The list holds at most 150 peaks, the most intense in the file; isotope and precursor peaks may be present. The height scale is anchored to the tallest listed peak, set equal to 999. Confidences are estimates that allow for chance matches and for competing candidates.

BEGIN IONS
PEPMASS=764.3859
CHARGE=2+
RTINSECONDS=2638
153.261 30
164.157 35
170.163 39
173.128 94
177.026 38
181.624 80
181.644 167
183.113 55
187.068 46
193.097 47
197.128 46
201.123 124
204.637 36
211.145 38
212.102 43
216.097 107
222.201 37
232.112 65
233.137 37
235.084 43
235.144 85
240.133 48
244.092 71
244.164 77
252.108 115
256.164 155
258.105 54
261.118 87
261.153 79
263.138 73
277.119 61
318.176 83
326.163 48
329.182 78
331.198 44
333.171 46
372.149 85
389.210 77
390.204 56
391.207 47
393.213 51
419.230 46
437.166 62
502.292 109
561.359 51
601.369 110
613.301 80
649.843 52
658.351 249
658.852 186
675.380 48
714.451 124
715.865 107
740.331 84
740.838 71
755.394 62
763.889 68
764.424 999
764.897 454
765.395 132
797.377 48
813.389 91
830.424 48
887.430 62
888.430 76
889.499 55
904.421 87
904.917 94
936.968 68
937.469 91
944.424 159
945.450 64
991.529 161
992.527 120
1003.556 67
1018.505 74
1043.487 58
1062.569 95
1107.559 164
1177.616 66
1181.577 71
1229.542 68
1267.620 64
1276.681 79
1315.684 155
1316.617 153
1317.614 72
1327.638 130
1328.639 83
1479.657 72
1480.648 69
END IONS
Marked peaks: 318.18 (y_3); 389.21 (y_4); 502.29 (y_5); 601.37 (y_6); 714.45 (y_7); 1107.56 (y_10); 1327.64 (y_12); 201.12 (b_2); 183.11 (b_2-H2O); 240.13 (b_3-H2O); 173.13 (a_2); 755.39 (prec-H2O(2+)); 1328.64 (y_12 13C)
Match: VTGYDDYIVLANGK
Confidence: 0.99
Mods: none; Explained intensity: 15%; Measured neutral mass: 1526.757 Da; Peptide ends: one end was not made by the enzyme

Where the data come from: Sample source (organism): Saccharomyces cerevisiae. Experimental condition: strain: BY4741; material: isolated vacuoles; genotype: vps35 deletion; time: stationary phase. The digesting enzyme was trypsin. MS/MS on Orbitrap Eclipse, fragmentation by HCD.